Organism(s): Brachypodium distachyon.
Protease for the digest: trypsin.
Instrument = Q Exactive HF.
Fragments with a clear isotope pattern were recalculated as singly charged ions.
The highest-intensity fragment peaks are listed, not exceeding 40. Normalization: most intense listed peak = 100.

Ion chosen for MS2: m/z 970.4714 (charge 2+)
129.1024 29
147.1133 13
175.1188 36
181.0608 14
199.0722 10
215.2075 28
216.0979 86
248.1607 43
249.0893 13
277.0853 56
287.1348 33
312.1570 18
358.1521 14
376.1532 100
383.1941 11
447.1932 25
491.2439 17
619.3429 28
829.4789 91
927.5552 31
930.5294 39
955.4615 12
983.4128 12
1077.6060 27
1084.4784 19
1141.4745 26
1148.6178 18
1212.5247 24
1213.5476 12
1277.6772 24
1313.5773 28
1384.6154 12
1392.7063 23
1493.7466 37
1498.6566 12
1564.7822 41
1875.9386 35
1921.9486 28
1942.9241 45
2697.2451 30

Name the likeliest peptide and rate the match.
M(+15.99)EVATDEAFTPIKQDTK, very strong, 99%

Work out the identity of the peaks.
376.1532 [b3]; 829.4789 [y7]; 277.0853 [b2]; 248.1607 [y2]; 1564.7822 [y14]; 930.5294 [y8]; 1493.7466 [y13]; 129.1024 [y1-18]; 619.3429 [y5]; 1077.6060 [y9]; 447.1932 [b4]; 1277.6772 [y11]; 1392.7063 [y12]; 312.1570 [b3-64]; 1148.6178 [y10]; 491.2439 [y4]; 249.0893 [a2]; 147.1133 [y1]; 383.1941 [b4-64]

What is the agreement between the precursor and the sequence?
m/z (calc) = 970.4695; error = +2.0 ppm.

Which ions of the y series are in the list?
y1, y2, y4, y5, y7, y8, y9, y10, y11, y12, y13 and y14.

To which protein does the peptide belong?
inorganic diphosphatase (LOC100829807, I1IET3), residues 108 to 124.

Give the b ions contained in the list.
b2, b3 and b4.